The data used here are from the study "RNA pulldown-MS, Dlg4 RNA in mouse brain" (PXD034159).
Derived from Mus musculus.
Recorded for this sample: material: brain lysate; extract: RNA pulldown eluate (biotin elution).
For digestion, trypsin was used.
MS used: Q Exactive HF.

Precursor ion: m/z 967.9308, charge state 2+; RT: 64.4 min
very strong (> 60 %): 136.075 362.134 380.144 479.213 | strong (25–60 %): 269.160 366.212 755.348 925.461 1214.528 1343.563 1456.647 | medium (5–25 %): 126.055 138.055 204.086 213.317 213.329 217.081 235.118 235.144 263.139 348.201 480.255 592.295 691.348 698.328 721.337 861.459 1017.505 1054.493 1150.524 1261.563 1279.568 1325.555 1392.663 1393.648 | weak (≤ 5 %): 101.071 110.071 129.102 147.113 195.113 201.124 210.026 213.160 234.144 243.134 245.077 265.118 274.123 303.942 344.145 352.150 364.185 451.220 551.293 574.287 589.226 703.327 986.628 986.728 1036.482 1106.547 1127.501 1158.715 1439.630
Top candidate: DTYVIEC[Carbamidomethyl]EGIGM[Oxidation]ANPHL
Estimated confidence: 0.99
Chemical formula: C82H127N21O29S2 | Monoisotopic mass: 1933.8550 Da | Explained intensity: 83% | Bond coverage: 13 of 16 | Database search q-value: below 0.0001 | Taxon: Mus musculus
Annotation:
m/z 362.134: b3-18
m/z 380.144: b3
m/z 136.075: Imm-Y
m/z 479.213: b4
m/z 366.212: y3
m/z 755.348: y7
m/z 1343.563: y12
m/z 1214.528: y11
m/z 1456.647: y13
m/z 269.160: y2
m/z 925.461: y9
m/z 235.118: PH internal
m/z 1279.568: y12-64
m/z 1150.524: y11-64
m/z 263.139: YV internal
m/z 691.348: y7-64
m/z 480.255: y4
m/z 592.295: b5
m/z 235.144: YV-28 internal
m/z 1054.493: y10
m/z 1325.555: y12-18
m/z 861.459: y9-64
m/z 721.337: b6
m/z 217.081: b2
m/z 698.328: y6
m/z 348.201: y3-18
m/z 551.293: y5
m/z 243.134: IE internal
m/z 703.327: b6-18
m/z 1036.482: y10-18
m/z 110.071: Imm-H
m/z 352.150: a3
m/z 265.118: TY internal
m/z 1439.630: y13-17
m/z 574.287: b5-18
m/z 213.160: VI internal
m/z 451.220: a4
m/z 364.185: TYV internal